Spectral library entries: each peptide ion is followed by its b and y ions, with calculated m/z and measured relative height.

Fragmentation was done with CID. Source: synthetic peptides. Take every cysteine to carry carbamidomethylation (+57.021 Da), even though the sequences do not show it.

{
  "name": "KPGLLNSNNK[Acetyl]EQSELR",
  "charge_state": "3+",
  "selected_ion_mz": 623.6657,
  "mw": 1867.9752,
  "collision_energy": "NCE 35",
  "msms": [[209.126,2,"y3++"],[226.155,5,"b2"],[288.203,18,"y2"],[312.197,1,"b6++"],[316.672,6,"y5++"],[381.193,10,"y6++"],[396.261,8,"b4"],[412.735,4,"b8++"],[417.246,20,"y3"],[466.246,23,"y7++"],[469.756,5,"b9++"],[504.278,63,"y4"],[509.345,11,"b5"],[523.267,39,"y8++"],[554.809,66,"b10++"],[580.289,10,"y9++"],[632.336,61,"y5"],[680.826,6,"y11++"],[683.360,22,"b12++"],[710.420,7,"b7"],[726.876,12,"b13++"],[737.368,8,"y12++"],[761.379,100,"y6"],[791.397,10,"b14++"],[793.910,2,"y13++"],[822.421,10,"y14++"],[824.462,19,"b8"],[847.939,6,"b15++"],[870.947,4,"y15++"],[931.484,15,"y7"],[938.505,15,"b9"],[1045.527,4,"y8"],[1108.611,8,"b10"],[1237.654,8,"b11"]]
}

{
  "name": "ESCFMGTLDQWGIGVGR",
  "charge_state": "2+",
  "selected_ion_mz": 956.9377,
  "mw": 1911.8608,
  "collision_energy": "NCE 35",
  "msms": [[331.209,7,"y3"],[377.113,4,"b3"],[388.230,64,"y4"],[501.314,19,"y5"],[524.181,6,"b4"],[558.336,89,"y6"],[601.320,1,"y11++"],[629.831,1,"y12++"],[655.221,12,"b5"],[695.351,5,"y13++"],[712.243,4,"b6"],[744.415,57,"y7"],[768.885,5,"y14++"],[813.291,10,"b7"],[848.900,12,"y15++"],[872.474,43,"y8"],[892.416,4,"y16++"],[926.375,23,"b8"],[987.501,94,"y9"],[1041.402,19,"b9"],[1100.585,49,"y10"],[1169.460,17,"b10"],[1201.632,27,"y11"],[1258.654,100,"y12"],[1355.539,34,"b11"],[1389.694,30,"y13"],[1412.561,10,"b12"],[1525.645,39,"b13"],[1536.763,8,"y14"],[1582.667,2,"b14"],[1681.735,37,"b15"],[1738.756,4,"b16"]]
}

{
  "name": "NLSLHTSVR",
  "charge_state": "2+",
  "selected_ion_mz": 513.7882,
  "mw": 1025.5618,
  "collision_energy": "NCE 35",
  "msms": [[175.119,3,"y1"],[228.134,23,"b2"],[300.167,11,"y5++"],[315.166,6,"b3"],[356.709,5,"y6++"],[361.219,11,"y3"],[400.225,58,"y7++"],[456.767,20,"y8++"],[462.267,47,"y4"],[565.309,14,"b5"],[599.326,59,"y5"],[666.357,6,"b6"],[712.410,36,"y6"],[799.442,100,"y7"],[852.457,3,"b8"]]
}

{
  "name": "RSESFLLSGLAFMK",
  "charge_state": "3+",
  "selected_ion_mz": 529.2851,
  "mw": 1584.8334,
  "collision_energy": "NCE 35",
  "msms": [[187.095,1,"b3++"],[213.114,5,"y3++"],[244.140,3,"b2"],[278.153,5,"y2"],[304.145,3,"b5++"],[305.175,1,"y5++"],[360.687,24,"b6++"],[373.183,4,"b3"],[377.202,30,"y7++"],[417.229,81,"b7++"],[425.222,41,"y3"],[433.744,22,"y8++"],[460.215,6,"b4"],[460.745,100,"b8++"],[489.256,14,"b9++"],[490.286,13,"y9++"],[496.259,30,"y4"],[545.798,14,"b10++"],[563.820,1,"y10++"],[581.317,41,"b11++"],[607.283,32,"b5"],[609.343,19,"y5"],[654.851,19,"b12++"],[666.364,66,"y6"],[671.857,10,"y12++"],[715.373,3,"y13++"],[720.367,96,"b6"],[753.396,65,"y7"],[833.452,18,"b7"],[866.480,13,"y8"],[977.505,5,"b9"],[979.565,1,"y9"]]
}

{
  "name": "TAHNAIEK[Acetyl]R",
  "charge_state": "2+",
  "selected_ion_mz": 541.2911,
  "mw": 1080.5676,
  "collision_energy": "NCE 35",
  "msms": [[248.119,1,"b5++"],[310.151,7,"b3"],[345.224,11,"y2"],[424.194,5,"b4"],[455.249,100,"y7++"],[474.267,7,"y3"],[490.767,4,"y8++"],[495.231,7,"b5"],[587.351,10,"y4"],[608.315,4,"b6"],[658.388,13,"y5"],[737.358,6,"b7"],[772.431,23,"y6"],[907.463,2,"b8"],[909.490,2,"y7"]]
}